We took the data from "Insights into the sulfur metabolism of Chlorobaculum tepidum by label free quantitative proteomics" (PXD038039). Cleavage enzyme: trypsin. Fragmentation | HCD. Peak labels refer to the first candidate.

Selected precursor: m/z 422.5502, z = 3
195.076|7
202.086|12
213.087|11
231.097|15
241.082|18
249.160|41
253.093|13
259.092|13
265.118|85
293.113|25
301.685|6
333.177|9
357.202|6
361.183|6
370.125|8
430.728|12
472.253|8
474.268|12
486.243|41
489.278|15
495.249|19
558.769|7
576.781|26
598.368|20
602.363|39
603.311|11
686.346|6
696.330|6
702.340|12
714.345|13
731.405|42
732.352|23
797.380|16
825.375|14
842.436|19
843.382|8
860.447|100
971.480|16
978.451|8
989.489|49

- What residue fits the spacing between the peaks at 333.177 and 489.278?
  Here the gap is 156.101, a match for arginine (R) with its residue mass of 156.101.

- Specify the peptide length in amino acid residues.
  Residue count: 10.

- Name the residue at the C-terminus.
  K, lysine.

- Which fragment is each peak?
  y3+ +GEK at 333.18, y4+ +R at 489.28, y5+ +L at 602.36, y5++ at 301.69, y6+ +E at 731.41, y7+ +E at 860.45, y7++ at 430.73, y8+ +E at 989.49, y8++ at 495.25, y9++ +Y at 576.78, y4-NH3+ at 472.25, y6-H2O++ at 357.20, y7-H2O+ at 842.44, y8-H2O+ at 971.48, y8-H2O++ at 486.24, a2+ at 249.16, int EE-CO at 231.10, int EE-H2O at 241.08, int EE at 259.09, int YE-CO at 265.12, int YE at 293.11

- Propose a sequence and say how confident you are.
  IYEEELRGEK
Confidence: 99%

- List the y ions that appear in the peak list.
  y3, y4, y5, y6, y7, y8 and y9.

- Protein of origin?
  Penicillin-binding protein 2 (mrdA, Q8KEW6), residues 192 to 201.